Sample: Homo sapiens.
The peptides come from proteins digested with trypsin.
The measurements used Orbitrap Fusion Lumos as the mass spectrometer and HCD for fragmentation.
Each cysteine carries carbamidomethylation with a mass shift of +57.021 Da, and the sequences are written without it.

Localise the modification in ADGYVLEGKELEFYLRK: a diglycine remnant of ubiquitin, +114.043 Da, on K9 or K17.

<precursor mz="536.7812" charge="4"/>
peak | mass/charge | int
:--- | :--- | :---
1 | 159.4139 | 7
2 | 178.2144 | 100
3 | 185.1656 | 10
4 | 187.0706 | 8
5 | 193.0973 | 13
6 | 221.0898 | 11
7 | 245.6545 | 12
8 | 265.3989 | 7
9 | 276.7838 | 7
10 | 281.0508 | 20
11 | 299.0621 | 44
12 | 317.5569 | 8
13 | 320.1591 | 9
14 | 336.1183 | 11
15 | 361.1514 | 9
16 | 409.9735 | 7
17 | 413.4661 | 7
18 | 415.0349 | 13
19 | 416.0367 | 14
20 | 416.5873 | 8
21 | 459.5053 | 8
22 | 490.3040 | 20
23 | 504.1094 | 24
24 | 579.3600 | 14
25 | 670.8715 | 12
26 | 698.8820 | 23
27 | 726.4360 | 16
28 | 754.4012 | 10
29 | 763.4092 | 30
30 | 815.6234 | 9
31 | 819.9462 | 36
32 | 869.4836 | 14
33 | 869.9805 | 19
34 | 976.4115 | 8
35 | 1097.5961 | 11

Localized to K9: ADGYVLEGK[GG]ELEFYLRK. The evidence from y_4 at 579.3600, y_5 at 726.4360 and y_8 at 1097.5961 fits K9 and not K17.

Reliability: 99%
Peak annotations: 187.0706 (b_2), 320.1591 (internal GYV), 336.1183 (internal DGY), 579.3600 (y_4), 698.8820 (y_10++), 726.4360 (y_5), 754.4012 (y_11-H2O++), 763.4092 (y_11++), 819.9462 (y_12++), 869.4836 (y_13++), 869.9805 (y_13++ iso1), 1097.5961 (y_8)